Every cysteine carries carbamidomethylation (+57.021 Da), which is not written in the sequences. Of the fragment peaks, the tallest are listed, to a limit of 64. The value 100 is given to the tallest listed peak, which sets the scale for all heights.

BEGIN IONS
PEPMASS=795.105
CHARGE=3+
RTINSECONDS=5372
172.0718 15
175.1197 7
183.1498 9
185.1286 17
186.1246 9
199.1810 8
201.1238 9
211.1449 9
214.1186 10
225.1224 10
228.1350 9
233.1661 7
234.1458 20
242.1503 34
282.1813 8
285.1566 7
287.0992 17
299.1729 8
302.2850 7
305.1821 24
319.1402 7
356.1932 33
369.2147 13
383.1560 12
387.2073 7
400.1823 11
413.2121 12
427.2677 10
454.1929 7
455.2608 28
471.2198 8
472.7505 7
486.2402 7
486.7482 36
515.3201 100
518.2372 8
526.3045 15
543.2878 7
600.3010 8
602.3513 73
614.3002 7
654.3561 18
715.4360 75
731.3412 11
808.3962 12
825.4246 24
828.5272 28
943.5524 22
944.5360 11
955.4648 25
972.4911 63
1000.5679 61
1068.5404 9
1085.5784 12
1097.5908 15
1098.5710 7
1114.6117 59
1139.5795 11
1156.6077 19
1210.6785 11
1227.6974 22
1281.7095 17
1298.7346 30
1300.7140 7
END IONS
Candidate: LQNVAQGNFIALNGDILSPLASK (99%)
From protein: Uncharacterized protein ycf54 (ycf54, D1J778) | Protein positions: 146-168 | Observed mass: 2382.293 Da | Stretches of unproven order: L1-Q2, G7-N8, P19-L20, S22-K23
What each peak is: 172.0718 = int. GN, 183.1498 = int. PL-CO, 185.1286 = int. IA, 186.1246 = int. NV-CO, 201.1238 = y(4)-NH3++, 211.1449 = int. PL, 214.1186 = int. NV, 225.1224 = b(2)-NH3, 228.1350 = int. LN, 234.1458 = y(2), 242.1503 = b(2), 282.1813 = int. PLA, 285.1566 = int. NVA, 287.0992 = int. NGD, 299.1729 = int. VAQ, 305.1821 = y(3), 319.1402 = int. GNF, 356.1932 = b(3), 369.2147 = int. SPLA, 400.1823 = int. LNGD, 413.2121 = int. QNVA, 427.2677 = a(4), 455.2608 = b(4), 515.3201 = y(5), 526.3045 = b(5), 602.3513 = y(6), 654.3561 = b(6), 715.4360 = y(7), 808.3962 = b(8)-NH3, 825.4246 = b(8), 828.5272 = y(8), 943.5524 = y(9), 955.4648 = b(9)-NH3, 972.4911 = b(9), 1000.5679 = y(10), 1068.5404 = b(10)-NH3, 1085.5784 = b(10), 1097.5908 = y(11)-NH3, 1114.6117 = y(11), 1139.5795 = b(11)-NH3, 1156.6077 = b(11), 1210.6785 = y(12)-NH3, 1227.6974 = y(12), 1281.7095 = y(13)-NH3, 1298.7346 = y(13)

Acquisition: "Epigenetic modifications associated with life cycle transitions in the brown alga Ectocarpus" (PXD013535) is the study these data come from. The material is from Ectocarpus siliculosus. The proteins underwent trypsin digestion. Peptides were fragmented with HCD and the spectra were recorded on Q Exactive HF-X.